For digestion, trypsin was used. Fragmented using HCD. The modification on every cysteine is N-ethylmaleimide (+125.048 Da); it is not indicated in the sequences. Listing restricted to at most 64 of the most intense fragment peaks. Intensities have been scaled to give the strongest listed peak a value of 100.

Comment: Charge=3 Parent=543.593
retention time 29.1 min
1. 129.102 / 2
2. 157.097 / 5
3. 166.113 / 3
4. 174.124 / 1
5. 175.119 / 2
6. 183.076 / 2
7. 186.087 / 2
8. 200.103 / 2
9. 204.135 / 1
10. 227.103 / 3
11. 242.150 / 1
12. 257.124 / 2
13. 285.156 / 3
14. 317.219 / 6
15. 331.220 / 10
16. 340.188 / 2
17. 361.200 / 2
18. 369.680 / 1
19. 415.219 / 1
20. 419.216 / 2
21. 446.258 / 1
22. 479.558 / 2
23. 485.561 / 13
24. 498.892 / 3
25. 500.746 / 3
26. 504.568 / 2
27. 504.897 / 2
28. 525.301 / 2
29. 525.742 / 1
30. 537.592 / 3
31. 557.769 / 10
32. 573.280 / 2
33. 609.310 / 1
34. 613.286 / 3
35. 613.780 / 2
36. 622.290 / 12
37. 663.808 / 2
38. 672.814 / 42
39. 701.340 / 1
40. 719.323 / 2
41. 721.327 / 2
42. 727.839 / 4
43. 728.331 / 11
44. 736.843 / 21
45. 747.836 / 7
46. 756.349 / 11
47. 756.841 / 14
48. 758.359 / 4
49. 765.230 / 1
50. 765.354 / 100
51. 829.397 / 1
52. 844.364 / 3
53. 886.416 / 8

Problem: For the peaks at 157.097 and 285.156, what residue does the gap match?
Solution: For a gap of 128.059, the match is glutamine (Q), with residue mass 128.059.

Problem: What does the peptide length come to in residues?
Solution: 13 residues long.

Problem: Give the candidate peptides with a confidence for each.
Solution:
* VGQTENYVEYDRR - 99%

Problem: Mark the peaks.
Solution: 175.12 y1, 331.22 y2, 166.11 y2^2, 609.31 y4, 369.68 y5^2, 419.22 y6^2, 500.75 y7^2, 557.77 y8^2, 622.29 y9^2, 672.81 y10^2, 736.84 y11^2, 765.35 y12^2, 157.10 b2, 285.16 b3, 727.84 b12^2, 721.33 y5-NH3, 613.29 y9-H2O^2, 613.78 y9-NH3^2, 663.81 y10-H2O^2, 728.33 y11-NH3^2, 756.35 y12-H2O^2, 756.84 y12-NH3^2, 719.32 b12-NH3^2, 129.10 a2, 537.59 parent-H2O^3, 186.09 GQ internal
Apparently also in the isolation window: AQGAGGAPDWR (2+), giving 200.10 b2, 257.12 b3, 361.20 y2, 573.28 y4, 701.34 y6, 758.36 y7, 829.40 y8, 886.42 y9